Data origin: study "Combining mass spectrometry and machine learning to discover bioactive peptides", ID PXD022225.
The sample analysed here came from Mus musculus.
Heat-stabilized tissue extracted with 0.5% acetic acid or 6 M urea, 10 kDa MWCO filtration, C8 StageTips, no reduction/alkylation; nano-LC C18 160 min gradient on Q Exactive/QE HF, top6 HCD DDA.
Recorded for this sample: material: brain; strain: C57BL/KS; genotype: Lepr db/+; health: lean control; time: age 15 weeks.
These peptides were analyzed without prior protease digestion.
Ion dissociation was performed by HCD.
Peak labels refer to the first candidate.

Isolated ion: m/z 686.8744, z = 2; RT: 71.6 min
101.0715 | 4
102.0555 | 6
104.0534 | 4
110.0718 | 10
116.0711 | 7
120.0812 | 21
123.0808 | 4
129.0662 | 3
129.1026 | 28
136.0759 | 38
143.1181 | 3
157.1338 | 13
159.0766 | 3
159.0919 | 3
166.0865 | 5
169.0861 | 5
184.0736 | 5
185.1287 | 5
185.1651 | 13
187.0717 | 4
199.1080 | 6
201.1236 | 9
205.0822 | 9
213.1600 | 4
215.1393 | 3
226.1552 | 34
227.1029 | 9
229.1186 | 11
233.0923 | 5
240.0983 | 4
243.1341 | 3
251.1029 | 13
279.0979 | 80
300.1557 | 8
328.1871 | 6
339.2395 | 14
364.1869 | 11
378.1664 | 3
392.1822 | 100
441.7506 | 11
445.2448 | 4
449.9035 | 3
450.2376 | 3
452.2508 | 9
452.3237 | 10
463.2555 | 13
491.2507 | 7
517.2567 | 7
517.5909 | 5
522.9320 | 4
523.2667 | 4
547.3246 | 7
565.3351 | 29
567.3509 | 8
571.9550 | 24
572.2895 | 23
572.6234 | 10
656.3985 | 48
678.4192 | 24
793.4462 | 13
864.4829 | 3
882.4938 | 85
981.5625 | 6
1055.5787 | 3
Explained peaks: 205.0822: y(2); 656.3985: y(6); 882.4938: y(8); 441.7506: y(8)++; 981.5625: y(9); 279.0979: b(2); 392.1822: b(3); 491.2507: b(4); 1055.5787: b(9); 187.0717: y(2)-H2O; 300.1557: y(3)-H2O; 864.4829: y(8)-H2O; 251.1029: a(2); 364.1869: a(3); 463.2555: a(4); 185.1651: int(LV-CO); 199.1080: int(PE-CO); 201.1236: int(DL-CO); 213.1600: int(LV); 226.1552: int(PK); 227.1029: int(PE); 229.1186: int(DL); 328.1871: int(DLV); 339.2395: int(PKI); 452.2508: int(PEPK); 452.3237: int(PKII); 565.3351: int(PEPKI); 567.3509: int(PKIID); 678.4192: int(PEPKII); 102.0555: imm(E); 136.0759: imm(Y)
Likeliest peptide: YDLVPEPKIIDA
Confidence: 99%
Mods: none; Formula: C64H101N13O20; Organism: Mus musculus; Order taken from the database: Y1-D2, P5-E6, P7-I9, D11-A12